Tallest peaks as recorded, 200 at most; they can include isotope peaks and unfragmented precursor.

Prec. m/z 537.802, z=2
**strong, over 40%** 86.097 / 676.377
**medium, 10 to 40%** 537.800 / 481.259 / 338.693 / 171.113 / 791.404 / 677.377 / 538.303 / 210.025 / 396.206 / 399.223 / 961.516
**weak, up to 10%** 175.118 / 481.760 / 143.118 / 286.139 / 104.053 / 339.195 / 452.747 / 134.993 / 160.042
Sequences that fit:
1) IGIDPFKER (confident, 99%)
Mods: none
Bond coverage: 5 of 8
From protein: Sulphite reductase hemoprotein, beta subunit (cysI, Q88KB9)
Protein's organism: Pseudomonas putida
Observed mass: 1073.589 Da
Residues whose order the peaks leave open: P5-E8
Peaks accounted for: 175.118 [y1 +R], 676.377 [y5], 338.693 [y5++], 791.404 [y6 +D], 396.206 [y6++], 452.747 [y7++ +I], 961.516 [y8 +G], 481.259 [y8++], 171.113 [b2 +IG], 399.223 [b4 +ID], 143.118 [a2], 537.800 [prec++], 286.139 [int(GID)], 86.097 [immonium L/I], 339.195 [y5++ 13C], 481.760 [y8++ 13C], 538.303 [prec++ 13C], 677.377 [y5 13C]

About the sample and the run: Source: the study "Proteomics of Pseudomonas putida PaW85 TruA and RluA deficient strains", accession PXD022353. Sample source (organism): Pseudomonas putida KT2440. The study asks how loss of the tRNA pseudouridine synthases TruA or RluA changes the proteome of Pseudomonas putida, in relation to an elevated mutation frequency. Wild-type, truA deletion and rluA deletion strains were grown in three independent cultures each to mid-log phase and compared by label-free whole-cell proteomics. The sample: strain: PaW85 (KT2440 isogenic); material: whole cells; genotype: wild type; medium: M9 glucose + casamino acids; time: mid-log phase. Digest: trypsin. Recorded on LTQ Orbitrap XL.